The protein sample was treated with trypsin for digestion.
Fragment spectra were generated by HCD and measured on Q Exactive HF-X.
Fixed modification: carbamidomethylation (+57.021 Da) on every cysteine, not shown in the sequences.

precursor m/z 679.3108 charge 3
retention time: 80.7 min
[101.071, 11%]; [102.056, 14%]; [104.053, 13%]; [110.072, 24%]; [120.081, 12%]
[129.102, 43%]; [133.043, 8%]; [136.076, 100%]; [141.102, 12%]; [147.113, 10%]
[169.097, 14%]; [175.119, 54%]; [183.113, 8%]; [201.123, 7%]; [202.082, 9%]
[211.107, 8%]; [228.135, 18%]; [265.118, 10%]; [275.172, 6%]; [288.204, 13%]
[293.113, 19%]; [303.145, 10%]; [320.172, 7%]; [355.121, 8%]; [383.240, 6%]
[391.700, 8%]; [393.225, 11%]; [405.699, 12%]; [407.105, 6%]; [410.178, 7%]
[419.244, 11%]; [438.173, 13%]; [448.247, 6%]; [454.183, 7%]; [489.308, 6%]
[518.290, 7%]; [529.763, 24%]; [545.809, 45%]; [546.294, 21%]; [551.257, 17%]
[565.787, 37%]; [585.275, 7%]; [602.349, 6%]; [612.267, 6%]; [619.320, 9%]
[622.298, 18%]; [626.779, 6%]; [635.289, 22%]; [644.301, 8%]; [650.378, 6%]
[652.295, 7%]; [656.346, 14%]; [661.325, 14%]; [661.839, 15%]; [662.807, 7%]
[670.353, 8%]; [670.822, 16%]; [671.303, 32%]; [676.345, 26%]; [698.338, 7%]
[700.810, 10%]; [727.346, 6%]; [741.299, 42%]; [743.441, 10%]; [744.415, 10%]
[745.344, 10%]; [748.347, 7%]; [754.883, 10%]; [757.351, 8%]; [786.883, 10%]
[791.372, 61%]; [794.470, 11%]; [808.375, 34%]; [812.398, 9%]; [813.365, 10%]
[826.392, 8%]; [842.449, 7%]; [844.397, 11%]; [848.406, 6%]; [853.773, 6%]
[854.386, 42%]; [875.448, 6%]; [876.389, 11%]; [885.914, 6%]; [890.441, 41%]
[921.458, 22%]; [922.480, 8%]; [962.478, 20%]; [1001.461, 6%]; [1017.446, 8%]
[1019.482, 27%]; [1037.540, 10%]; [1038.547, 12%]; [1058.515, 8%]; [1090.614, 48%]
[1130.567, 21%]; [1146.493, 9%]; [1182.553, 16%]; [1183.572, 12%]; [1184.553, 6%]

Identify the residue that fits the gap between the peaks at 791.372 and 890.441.
For a gap of 99.069, the match is valine (V), with residue mass 99.068.

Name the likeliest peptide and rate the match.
{"GHCVTGEIYEVDEQMLR": "near certain"}

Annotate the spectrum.
136.076 is imm Y, 791.372 is y6+, 175.119 is y1+, 854.386 is b8+, 741.299 is b7+, 890.441 is y7+, 1019.482 is y8+, 676.345 is y5+, 110.072 is imm H, 1182.553 is y9+, 102.056 is imm E, 288.204 is y2+, 104.053 is imm M, 101.071 is imm Q, 419.244 is y3+, 1146.493 is b10+, 355.121 is b3+, 826.392 is a8+, 133.043 is imm C(cam), 1017.446 is b9+, 454.183 is b4+